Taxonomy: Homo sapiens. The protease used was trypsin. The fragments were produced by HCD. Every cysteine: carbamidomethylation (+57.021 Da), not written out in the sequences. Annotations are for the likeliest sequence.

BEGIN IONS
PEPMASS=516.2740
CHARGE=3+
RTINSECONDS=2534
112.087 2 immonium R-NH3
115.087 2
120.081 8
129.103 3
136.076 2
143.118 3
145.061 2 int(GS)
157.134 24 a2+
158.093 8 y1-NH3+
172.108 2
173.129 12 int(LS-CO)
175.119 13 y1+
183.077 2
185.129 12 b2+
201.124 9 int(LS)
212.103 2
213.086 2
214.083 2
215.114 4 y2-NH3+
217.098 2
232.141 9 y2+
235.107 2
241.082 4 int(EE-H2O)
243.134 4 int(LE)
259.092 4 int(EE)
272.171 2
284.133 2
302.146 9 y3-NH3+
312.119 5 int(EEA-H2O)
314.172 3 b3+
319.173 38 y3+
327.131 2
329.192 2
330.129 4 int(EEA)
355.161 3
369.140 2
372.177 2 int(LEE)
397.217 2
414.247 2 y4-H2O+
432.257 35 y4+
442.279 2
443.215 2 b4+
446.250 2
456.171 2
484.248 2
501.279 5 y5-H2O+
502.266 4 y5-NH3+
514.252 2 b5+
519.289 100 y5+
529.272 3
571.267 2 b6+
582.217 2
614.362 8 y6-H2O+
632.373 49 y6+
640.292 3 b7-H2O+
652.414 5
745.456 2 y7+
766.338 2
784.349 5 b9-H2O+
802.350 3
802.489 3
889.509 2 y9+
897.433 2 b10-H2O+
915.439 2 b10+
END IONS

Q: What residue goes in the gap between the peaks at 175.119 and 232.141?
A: Peak-to-peak difference 57.022; matches glycine (G), residue mass 57.021.

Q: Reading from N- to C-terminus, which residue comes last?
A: Arginine, symbol R.

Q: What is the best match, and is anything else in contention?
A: ALEEAGSSGILSLSGR (high)

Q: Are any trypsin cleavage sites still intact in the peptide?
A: None.

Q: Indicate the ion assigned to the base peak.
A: At m/z 519.289: y5+, corresponding to the last 5 residues (SLSGR), charge 1+.